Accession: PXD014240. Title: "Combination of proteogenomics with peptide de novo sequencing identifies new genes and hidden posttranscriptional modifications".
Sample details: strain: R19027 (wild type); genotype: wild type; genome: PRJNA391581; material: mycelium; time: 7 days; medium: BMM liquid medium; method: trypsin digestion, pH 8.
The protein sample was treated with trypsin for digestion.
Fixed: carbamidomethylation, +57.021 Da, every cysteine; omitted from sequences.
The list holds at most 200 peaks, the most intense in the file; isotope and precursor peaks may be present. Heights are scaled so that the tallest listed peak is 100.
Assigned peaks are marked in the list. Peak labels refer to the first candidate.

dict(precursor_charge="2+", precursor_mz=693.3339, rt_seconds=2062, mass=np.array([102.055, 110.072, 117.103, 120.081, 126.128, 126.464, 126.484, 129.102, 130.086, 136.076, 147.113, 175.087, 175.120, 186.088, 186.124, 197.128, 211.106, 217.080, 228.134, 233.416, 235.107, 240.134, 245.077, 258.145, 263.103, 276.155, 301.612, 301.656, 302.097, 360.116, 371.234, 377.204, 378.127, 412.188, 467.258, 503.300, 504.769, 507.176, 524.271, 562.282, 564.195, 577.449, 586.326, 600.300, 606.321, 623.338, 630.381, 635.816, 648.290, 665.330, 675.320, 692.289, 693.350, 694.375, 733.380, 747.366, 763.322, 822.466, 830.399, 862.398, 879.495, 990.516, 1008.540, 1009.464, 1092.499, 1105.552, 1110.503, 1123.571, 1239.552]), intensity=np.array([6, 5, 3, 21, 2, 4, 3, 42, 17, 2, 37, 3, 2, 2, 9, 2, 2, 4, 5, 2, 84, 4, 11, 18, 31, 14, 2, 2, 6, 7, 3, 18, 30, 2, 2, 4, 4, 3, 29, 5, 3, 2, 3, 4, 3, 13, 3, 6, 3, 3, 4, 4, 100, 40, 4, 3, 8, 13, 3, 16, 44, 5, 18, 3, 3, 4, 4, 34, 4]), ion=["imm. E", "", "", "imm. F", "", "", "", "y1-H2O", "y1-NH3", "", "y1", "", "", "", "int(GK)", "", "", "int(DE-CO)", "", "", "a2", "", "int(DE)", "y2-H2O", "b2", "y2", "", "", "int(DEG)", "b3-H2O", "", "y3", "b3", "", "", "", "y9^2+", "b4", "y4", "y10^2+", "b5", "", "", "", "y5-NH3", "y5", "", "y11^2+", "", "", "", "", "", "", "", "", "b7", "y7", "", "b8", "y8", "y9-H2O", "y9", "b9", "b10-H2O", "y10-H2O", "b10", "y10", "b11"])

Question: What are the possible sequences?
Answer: DFDEGKAVFTEK
Confidence: very high, 99%

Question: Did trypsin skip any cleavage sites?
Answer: Number missed: 1, directly after K6.

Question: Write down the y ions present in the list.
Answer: y1, y2, y3, y4, y5, y7, y8, y9, y10 and y11.

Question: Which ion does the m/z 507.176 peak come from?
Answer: Ion: b4. m/z: 507.176. Corresponds to the first 4 residues (DFDE), charge 1+.